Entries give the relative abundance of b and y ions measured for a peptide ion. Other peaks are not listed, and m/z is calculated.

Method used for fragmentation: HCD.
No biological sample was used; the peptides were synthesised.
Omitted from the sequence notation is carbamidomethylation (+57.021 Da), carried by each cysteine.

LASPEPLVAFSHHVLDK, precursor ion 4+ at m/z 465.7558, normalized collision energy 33
<147.113, 33> y1
<185.128, 34> b2
<262.140, 45> y2
<272.160, 17> b3
<306.179, 4> y5^2
<328.175, 2> y8^3
<351.854, 2> y9^3
<369.213, 11> b4
<374.709, 20> y6^2
<375.224, 33> y3
<384.877, 2> y10^3
<418.225, 27> y7^2
<454.922, 14> y12^3
<474.292, 15> y4
<491.759, 53> y8^2
<498.256, 65> b5
<527.277, 100> y9^2
<530.288, 8> y14^3
<559.298, 3> y15^3
<576.812, 74> y10^2
<595.309, 21> b6
<611.351, 38> y5
<633.354, 14> y11^2
<681.880, 50> y12^2
<708.393, 17> b7
<746.401, 4> y13^2
<748.410, 17> y6
<794.928, 2> y14^2
<835.442, 35> y7
<982.510, 21> y8
<1053.548, 24> y9
<1152.616, 10> y10
<1265.700, 2> y11

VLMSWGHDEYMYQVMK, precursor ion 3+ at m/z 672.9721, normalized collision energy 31
<147.113, 43> y1
<213.160, 67> b2
<278.153, 50> y2
<377.222, 24> y3
<431.232, 4> b4
<505.280, 7> y4
<668.344, 20> y5
<700.802, 36> y11^2
<793.842, 37> y12^2
<799.384, 16> y6
<837.358, 66> y13^2
<902.878, 100> y14^2
<959.420, 30> y15^2
<962.447, 22> y7
<1055.462, 5> b9
<1091.490, 17> y8
<1206.517, 29> y9
<1343.576, 6> y10
<1400.597, 14> y11

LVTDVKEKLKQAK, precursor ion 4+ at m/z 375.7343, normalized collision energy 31
<147.113, 50> y1
<213.160, 21> b2
<218.150, 19> y2
<294.197, 3> y5^2
<346.208, 20> y3
<357.901, 37> y9^3
<358.245, 22> y6^2
<396.243, 17> y10^3
<422.766, 18> y7^2
<429.234, 4> b4
<429.926, 52> y11^3
<462.949, 16> y12^3
<474.303, 21> y4
<486.814, 85> y8^2
<536.348, 82> y9^2
<587.388, 25> y5
<593.861, 75> y10^2
<644.385, 100> y11^2
<715.482, 15> y6
<844.525, 30> y7
<972.620, 9> y8

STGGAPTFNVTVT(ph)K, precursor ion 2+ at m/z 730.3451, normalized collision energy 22
<189.087, 8> b2
<303.130, 5> b4
<328.127, 4> y2
<374.167, 38> b5
<528.243, 8> y4
<543.765, 23> y9^2
<572.267, 4> b7
<579.284, 3> y10^2
<607.794, 4> y11^2
<627.311, 6> y5
<636.305, 20> y12^2
<741.354, 4> y6
<888.423, 6> y7
<932.447, 5> b10
<1086.523, 100> y9
<1157.560, 6> y10
<1214.582, 4> y11
<1271.603, 7> y12

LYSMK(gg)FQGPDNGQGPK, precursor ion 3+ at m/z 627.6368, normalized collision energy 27
<147.113, 3> y1
<244.166, 14> y2
<277.155, 32> b2
<301.187, 12> y3
<364.187, 10> b3
<406.698, 21> y8^2
<429.246, 2> y4
<435.209, 10> y9^2
<486.267, 9> y5
<499.239, 3> y10^2
<506.750, 2> b7^2
<572.773, 5> y11^2
<600.310, 14> y6
<693.842, 48> y12^2
<715.337, 8> y7
<737.365, 13> b5
<759.362, 14> y13^2
<802.878, 89> y14^2
<812.390, 41> y8
<869.411, 100> y9
<884.410, 30> y15^2
<997.470, 18> y10
<1012.492, 3> b7
<1069.514, 4> b8
<1144.538, 37> y11
<1386.676, 2> y12

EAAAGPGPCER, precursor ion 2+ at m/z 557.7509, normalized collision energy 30
<175.119, 7> y1
<201.087, 26> b2
<272.124, 30> b3
<304.162, 2> y2
<309.637, 4> y5^2
<343.161, 6> b4
<358.163, 59> y6^2
<386.674, 42> y7^2
<400.183, 5> b5
<422.193, 7> y8^2
<457.711, 5> y9^2
<493.230, 2> y10^2
<561.245, 18> y4
<618.266, 17> y5
<715.319, 89> y6
<772.341, 100> y7
<843.378, 42> y8
<914.415, 23> y9

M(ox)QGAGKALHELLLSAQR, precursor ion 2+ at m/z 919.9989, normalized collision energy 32
<175.119, 47> y1
<276.101, 26> b2
<303.178, 11> y2
<333.123, 26> b3
<404.160, 11> b4
<461.247, 21> y4
<574.331, 32> y5
<660.313, 11> b7
<687.415, 11> y6
<689.912, 11> y12^2
<718.423, 16> y13^2
<753.941, 11> y14^2
<773.397, 11> b8
<782.452, 58> y15^2
<800.499, 37> y7
<910.456, 26> b9
<929.541, 58> y8
<1066.600, 100> y9
<1179.684, 63> y10
<1250.722, 74> y11
<1265.667, 11> b12
<1435.838, 42> y13
<1563.897, 21> y15

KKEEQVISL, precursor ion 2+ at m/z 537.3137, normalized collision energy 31
<132.102, 41> y1
<219.134, 100> y2
<257.197, 6> b2
<332.218, 4> y3
<371.708, 21> b6^2
<428.250, 7> b7^2
<471.766, 5> b8^2
<515.282, 5> b4
<643.341, 19> b5
<742.409, 69> b6
<855.493, 65> b7
<942.525, 10> b8